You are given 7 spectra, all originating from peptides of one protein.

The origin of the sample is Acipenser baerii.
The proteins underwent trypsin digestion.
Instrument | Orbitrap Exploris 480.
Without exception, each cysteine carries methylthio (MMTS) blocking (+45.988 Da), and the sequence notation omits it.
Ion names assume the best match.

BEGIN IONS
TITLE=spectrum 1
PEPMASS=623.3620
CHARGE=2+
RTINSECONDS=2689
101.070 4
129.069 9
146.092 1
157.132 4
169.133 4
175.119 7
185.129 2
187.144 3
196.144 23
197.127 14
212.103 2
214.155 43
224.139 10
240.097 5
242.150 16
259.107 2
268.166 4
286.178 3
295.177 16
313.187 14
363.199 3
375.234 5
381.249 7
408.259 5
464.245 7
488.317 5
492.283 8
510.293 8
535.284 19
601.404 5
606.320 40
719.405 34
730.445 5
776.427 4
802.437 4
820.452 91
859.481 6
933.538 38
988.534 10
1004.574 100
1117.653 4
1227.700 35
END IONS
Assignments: 101.070 [a1], 157.132 [int(IA-CO)], 175.119 [y1], 185.129 [int(IA)], 214.155 [a2], 224.139 [b2-H2O], 242.150 [b2], 268.166 [int(AIT-H2O)], 286.178 [int(AIT)], 295.177 [b3-H2O], 313.187 [b3], 363.199 [y3], 408.259 [b4-H2O], 464.245 [y4], 510.293 [b5-NH3], 535.284 [y5], 606.320 [y6], 719.405 [y7], 802.437 [y8-H2O], 820.452 [y8], 933.538 [y9], 1004.574 [y10], 1117.653 [y11]
Peptide candidates:
* QIAITLAATSTR, 0.99

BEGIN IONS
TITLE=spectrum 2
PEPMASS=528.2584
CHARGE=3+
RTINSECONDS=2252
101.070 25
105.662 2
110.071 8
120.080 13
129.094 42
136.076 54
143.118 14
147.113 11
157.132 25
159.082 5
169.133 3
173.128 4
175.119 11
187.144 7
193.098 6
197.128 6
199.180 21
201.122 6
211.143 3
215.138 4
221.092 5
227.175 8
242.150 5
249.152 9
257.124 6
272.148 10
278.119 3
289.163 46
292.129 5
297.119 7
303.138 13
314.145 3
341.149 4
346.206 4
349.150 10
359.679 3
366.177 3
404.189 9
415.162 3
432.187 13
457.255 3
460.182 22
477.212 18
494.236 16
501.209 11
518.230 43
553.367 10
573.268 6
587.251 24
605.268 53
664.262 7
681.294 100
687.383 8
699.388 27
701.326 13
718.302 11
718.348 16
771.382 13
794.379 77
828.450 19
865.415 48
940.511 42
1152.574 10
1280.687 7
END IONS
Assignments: 101.070 [a1], 136.076 [imm. Y], 175.119 [y1], 193.098 [int(GY-CO)], 221.092 [int(GY)], 242.150 [int(QI)], 257.124 [b2], 289.163 [y2], 292.129 [int(YQ)], 297.119 [b3-NH3], 314.145 [b3], 341.149 [y5++], 349.150 [int(QGY)], 404.189 [y3], 460.182 [b4-NH3], 477.212 [b4], 501.209 [y4-NH3], 518.230 [y4], 587.251 [b5-H2O], 605.268 [b5], 664.262 [y5-NH3], 681.294 [y5], 701.326 [b6-NH3], 718.348 [b6], 771.382 [b7-H2O], 794.379 [y6], 865.415 [y7]
Peptide candidates:
* QQGYQIAIYNDNR, 0.99

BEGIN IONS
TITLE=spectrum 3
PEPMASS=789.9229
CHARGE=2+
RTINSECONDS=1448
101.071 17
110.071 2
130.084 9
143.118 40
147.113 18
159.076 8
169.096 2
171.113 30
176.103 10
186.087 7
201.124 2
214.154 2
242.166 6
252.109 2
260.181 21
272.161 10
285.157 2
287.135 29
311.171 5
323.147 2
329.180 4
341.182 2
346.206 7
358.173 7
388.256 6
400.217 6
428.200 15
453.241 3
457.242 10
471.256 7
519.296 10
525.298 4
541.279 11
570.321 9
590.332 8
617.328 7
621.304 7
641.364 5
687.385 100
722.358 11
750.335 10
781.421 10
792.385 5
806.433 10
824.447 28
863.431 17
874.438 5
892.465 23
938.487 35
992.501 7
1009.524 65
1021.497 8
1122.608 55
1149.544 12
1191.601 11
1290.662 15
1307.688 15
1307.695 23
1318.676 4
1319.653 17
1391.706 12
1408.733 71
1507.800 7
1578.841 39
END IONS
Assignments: 101.071 [imm. Q], 110.071 [imm. H], 130.084 [y1-NH3], 143.118 [a2], 147.113 [y1], 159.076 [int(TG)], 169.096 [int(PA)], 171.113 [b2], 186.087 [int(GQ)], 201.124 [int(VT)], 252.109 [int(NH)], 272.161 [b3], 287.135 [int(TGQ)], 311.171 [b4-H2O], 323.147 [int(ANH)], 329.180 [b4], 388.256 [y3], 400.217 [int(TGQL)], 457.242 [b5], 519.296 [y4], 541.279 [int(PAMQI)], 570.321 [b6], 590.332 [y5], 617.328 [y11-NH3++], 641.364 [b7], 687.385 [y6], 824.447 [y7], 892.465 [b9], 938.487 [y8], 992.501 [y9-NH3], 1009.524 [y9], 1122.608 [y10], 1191.601 [b12], 1290.662 [y12-NH3], 1307.688 [y12], 1319.653 [b13], 1391.706 [y13-NH3], 1408.733 [y13], 1507.800 [y14], 1578.841 [prec]
Peptide candidates:
* AVTGQLANHPAMQIK, 0.99

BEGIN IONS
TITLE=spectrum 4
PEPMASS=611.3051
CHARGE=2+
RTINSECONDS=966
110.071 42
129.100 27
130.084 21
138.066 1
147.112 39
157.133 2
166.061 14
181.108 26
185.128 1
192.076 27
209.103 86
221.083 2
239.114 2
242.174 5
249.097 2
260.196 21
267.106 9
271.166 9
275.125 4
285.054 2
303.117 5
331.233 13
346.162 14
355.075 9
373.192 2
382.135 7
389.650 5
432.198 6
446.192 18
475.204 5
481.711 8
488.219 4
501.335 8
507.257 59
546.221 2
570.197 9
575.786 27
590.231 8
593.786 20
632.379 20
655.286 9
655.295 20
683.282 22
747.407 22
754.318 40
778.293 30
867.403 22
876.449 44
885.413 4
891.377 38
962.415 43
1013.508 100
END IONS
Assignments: 110.071 [imm. H], 129.100 [y1-H2O], 130.084 [y1-NH3], 147.112 [y1], 157.133 [int(LA-CO)], 181.108 [a2], 185.128 [int(LA)], 209.103 [b2], 260.196 [y2], 275.125 [int(HH)], 331.233 [y3], 346.162 [b3], 373.192 [int(MGLA)], 382.135 [int(HED)], 389.650 [b7++], 446.192 [b8++], 475.204 [b4], 481.711 [b9++], 501.335 [y5], 507.257 [y9++], 575.786 [y10++], 590.231 [b5], 632.379 [y6], 747.407 [y7], 778.293 [b7], 876.449 [y8], 891.377 [b8], 962.415 [b9], 1013.508 [y9]
Peptide candidates:
* AHHEDMGLALK, 0.99

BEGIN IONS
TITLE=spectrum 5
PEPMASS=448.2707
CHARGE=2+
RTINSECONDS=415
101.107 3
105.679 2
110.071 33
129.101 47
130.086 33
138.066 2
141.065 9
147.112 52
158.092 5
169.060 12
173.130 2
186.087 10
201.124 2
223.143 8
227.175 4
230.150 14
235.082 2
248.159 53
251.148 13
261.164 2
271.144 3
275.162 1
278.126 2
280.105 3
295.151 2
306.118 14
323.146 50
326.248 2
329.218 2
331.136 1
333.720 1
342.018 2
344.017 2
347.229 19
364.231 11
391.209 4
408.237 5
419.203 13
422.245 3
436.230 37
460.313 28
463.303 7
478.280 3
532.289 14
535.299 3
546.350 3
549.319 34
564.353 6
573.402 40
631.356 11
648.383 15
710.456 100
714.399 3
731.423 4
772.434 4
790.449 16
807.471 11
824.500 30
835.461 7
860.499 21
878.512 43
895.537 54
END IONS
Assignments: 101.107 [imm. K], 110.071 [imm. H], 129.101 [y1-H2O], 130.086 [y1-NH3], 147.112 [y1], 158.092 [a2], 169.060 [b2-NH3], 173.130 [int(VT-CO)], 186.087 [b2], 201.124 [int(VT)], 227.175 [int(II)], 230.150 [y2-H2O], 248.159 [y2], 275.162 [b5++], 295.151 [a3], 306.118 [b3-NH3], 323.146 [b3], 329.218 [y3-H2O], 347.229 [y3], 408.237 [a4], 419.203 [b4-NH3], 436.230 [b4], 460.313 [y4], 463.303 [int(HIIV)], 478.280 [int(NHII)], 532.289 [b5-NH3], 549.319 [b5], 573.402 [y5], 631.356 [b6-NH3], 648.383 [b6], 710.456 [y6], 731.423 [b7-H2O], 807.471 [y7-NH3], 824.500 [y7], 895.537 [prec]
Peptide candidates:
* ANHIIVTK, 0.99

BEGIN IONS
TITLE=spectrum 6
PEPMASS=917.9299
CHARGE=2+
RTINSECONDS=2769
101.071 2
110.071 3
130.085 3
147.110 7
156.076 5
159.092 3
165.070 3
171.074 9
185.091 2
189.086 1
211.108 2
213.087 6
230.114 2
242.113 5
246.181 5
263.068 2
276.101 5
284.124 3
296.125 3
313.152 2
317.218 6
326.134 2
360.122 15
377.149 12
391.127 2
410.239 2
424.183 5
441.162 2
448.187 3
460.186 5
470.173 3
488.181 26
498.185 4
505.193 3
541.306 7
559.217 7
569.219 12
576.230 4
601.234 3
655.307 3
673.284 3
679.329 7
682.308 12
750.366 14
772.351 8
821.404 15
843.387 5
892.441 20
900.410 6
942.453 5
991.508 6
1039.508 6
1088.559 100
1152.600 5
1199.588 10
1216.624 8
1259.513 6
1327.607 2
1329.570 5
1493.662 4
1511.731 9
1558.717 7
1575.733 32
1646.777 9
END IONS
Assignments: 101.071 [imm. Q], 130.085 [y1-NH3], 147.110 [y1], 171.074 [b2-H2O], 185.091 [int(PD-CO)], 189.086 [b2], 213.087 [int(PD)], 242.113 [b3-H2O], 246.181 [y2], 263.068 [int(DM[Oxidation])], 276.101 [int(M[Oxidation]Q)], 284.124 [int(APD)], 317.218 [y3], 360.122 [int(PDM[Oxidation])], 391.127 [int(DM[Oxidation]Q)], 410.239 [int(PVAAA)], 488.181 [int(PDM[Oxidation]Q)], 601.234 [b6-H2O], 679.329 [y6], 750.366 [y7], 821.404 [y8], 892.441 [y9], 991.508 [y10], 1088.559 [y11], 1199.588 [y12-NH3], 1216.624 [y12], 1511.731 [y15-CH4SO], 1558.717 [y15-NH3], 1575.733 [y15], 1646.777 [y16]
Peptide candidates:
* STAPDM[Oxidation]QPVAAACNVAVK, 0.99

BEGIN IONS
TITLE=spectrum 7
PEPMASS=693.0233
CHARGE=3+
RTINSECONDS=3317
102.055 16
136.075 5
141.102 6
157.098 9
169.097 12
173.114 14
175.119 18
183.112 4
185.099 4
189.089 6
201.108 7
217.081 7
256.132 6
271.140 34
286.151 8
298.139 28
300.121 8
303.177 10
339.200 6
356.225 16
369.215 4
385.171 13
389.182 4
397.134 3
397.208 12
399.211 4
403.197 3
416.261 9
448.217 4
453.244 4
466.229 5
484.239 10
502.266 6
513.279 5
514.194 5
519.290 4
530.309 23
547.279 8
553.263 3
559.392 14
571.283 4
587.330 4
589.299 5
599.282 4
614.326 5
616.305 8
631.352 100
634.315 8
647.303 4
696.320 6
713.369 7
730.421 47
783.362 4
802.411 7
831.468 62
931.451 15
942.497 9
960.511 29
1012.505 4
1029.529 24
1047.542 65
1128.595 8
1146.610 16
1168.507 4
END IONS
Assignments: 102.055 [imm. E], 136.075 [imm. Y], 141.102 [int(PA-CO)], 157.098 [b2], 169.097 [int(PA)], 175.119 [y1], 217.081 [int(SE)], 271.140 [b3], 286.151 [y2-NH3], 298.139 [int(PAE)], 303.177 [y2], 385.171 [int(SPAE)], 397.208 [int(PAEV)], 416.261 [y3], 448.217 [int(GNIY)], 484.239 [int(PAEVS)], 513.279 [y4-NH3], 530.309 [y4], 614.326 [y5-NH3], 616.305 [b6-H2O], 631.352 [y5], 634.315 [b6], 730.421 [y6], 802.411 [b8], 831.468 [y7], 931.451 [b9], 942.497 [y8-H2O], 960.511 [y8], 1012.505 [b10-H2O], 1029.529 [y9-H2O], 1047.542 [y9], 1128.595 [y10-H2O], 1146.610 [y10]
Peptide candidates:
* VGNIYSPAEVSETVTNIQR, 0.99

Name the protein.
Vitellogenin (EOD39_12989, A0A662YPP2, Acipenser ruthenus).